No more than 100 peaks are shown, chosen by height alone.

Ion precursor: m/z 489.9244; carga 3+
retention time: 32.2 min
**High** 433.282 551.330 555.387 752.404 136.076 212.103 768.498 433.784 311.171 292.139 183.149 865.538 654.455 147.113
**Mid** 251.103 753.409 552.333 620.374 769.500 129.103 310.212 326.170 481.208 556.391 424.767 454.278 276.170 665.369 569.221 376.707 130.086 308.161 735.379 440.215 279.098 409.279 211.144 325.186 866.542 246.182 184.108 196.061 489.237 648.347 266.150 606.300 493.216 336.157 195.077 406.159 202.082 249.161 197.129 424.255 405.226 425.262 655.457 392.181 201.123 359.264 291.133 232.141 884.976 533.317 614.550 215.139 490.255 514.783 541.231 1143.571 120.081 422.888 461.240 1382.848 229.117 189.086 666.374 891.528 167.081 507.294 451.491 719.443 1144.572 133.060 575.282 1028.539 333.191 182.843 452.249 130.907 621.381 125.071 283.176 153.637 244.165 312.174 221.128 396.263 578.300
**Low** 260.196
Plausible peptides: {"NPIDYLSNPH(cam)IK": "90%"}
Monoisotopic mass: 1466.7518 Da | Mass error: -0.3 ppm | Intensity explained: 40% | Bonds covered: 9 of 11 | Source protein: Histone demethylase JHD2 (JHD2, P47156) | Residues: 16-27 | Neutral mass: 1466.751 Da
Fragment annotation: 129.103 (y1-18), 130.086 (y1-17), 136.076 (imm Y), 147.113 (y1), 184.108 (a2), 195.077 (b2-17), 212.103 (b2), 260.196 (y2), 276.170 (y4^2), 308.161 (b3-17), 325.186 (b3), 326.170 (int PID), 333.191 (y5^2), 376.707 (y6^2), 392.181 (int IDY), 405.226 (int PH(cam)I), 440.215 (b4), 454.278 (y3), 489.237 (int PIDY), 493.216 (int SNPH(cam)), 514.783 (y8^2), 533.317 (y4-18), 551.330 (y4), 552.333 (y4 isotope), 648.347 (y5-17), 665.369 (y5), 666.374 (y5 isotope), 735.379 (y6-17), 752.404 (y6), 753.409 (y6 isotope), 1028.539 (y8), 1143.571 (y9), 1144.572 (y9 isotope)

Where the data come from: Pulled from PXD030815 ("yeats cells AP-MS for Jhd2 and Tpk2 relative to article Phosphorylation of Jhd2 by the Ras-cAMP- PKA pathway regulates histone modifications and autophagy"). The biological material was derived from Saccharomyces cerevisiae. Yeast grown in YPD to OD600 1.0; bead-beater lysis; anti-FLAG or IgG bead pull-down of tagged bait; on-bead reduction, alkylation, trypsin digestion; C18 desalting; nanoLC (PepMap C18, 70 min gradient) on Q Exactive HF, DDA; Proteome Discoverer search with phosphosites. The sample: material: affinity-purified protein complexes from cell lysate; medium: YPD rich medium; time: grown to OD600 1.0; extract: anti-FLAG or IgG bead affinity purification, on-bead trypsin digest. The proteins were cleaved with trypsin. Recorded with HCD fragmentation (instrument: Q Exactive HF).